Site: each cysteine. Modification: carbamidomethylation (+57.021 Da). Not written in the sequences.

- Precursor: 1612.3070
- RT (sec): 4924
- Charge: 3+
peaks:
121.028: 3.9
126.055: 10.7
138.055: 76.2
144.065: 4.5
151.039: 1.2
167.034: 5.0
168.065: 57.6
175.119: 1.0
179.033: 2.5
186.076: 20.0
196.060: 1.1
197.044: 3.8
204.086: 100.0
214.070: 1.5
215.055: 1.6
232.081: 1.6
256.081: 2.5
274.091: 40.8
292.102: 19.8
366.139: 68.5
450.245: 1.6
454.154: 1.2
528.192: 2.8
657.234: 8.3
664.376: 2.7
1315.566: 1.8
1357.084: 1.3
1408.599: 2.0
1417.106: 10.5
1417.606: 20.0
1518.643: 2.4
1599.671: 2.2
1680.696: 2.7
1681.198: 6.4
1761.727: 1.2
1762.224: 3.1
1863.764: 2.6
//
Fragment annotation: nothing assigned
Proposed sequence: no reliable match

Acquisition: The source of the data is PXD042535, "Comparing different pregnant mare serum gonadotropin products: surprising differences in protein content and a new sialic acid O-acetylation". Sample organism: Equus caballus. The sample: material: pregnant mare serum gonadotropin product; product: company D. Proteolysis was carried out with trypsin. MS used: Q Exactive.